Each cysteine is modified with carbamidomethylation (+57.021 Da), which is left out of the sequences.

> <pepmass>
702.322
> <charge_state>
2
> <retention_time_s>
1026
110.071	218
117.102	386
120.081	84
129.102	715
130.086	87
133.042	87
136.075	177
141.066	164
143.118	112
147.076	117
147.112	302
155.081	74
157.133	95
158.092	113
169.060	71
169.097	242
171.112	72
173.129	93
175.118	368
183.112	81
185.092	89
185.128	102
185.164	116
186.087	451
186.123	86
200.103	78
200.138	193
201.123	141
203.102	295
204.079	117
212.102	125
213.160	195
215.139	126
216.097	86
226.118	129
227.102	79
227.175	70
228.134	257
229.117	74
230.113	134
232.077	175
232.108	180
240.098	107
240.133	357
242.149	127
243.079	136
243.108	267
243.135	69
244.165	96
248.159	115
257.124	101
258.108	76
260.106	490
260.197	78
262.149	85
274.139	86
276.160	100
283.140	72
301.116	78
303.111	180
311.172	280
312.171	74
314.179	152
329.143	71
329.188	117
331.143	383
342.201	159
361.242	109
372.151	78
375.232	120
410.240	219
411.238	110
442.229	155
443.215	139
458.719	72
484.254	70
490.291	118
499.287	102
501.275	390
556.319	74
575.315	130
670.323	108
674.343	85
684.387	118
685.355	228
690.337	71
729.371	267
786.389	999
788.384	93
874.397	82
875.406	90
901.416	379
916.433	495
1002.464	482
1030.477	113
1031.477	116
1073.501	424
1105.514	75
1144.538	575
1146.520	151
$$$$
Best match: VCAATDGPMPQTR
Confidence: 99%
Calculated mass: 1402.6333 Da
Explained intensity: 31%
Bonds covered: 8 of 12
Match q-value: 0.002
Order not fixed by the main ion series: V1-C2, P8-M9, P10-T12
Fragment assignments: 175.118 = y1, 501.275 = y4, 729.371 = y6, 786.389 = y7, 901.416 = y8, 1002.464 = y9, 1073.501 = y10, 1144.538 = y11, 260.106 = b2, 331.143 = b3, 158.092 = y1-17, 484.254 = y4-17, 232.108 = a2, 303.111 = CAA internal, 133.042 = imm C(cam)

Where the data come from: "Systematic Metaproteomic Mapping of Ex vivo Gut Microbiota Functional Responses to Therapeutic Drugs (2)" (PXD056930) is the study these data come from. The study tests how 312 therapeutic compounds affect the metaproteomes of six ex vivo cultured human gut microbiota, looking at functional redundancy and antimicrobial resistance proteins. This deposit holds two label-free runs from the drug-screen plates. Conditions of this sample: organism: human gut metagenome; material: feces (ex vivo cultured gut microbiota). Cleaved with trypsin. Fragmentation by HCD; spectra measured on Orbitrap Exploris 480.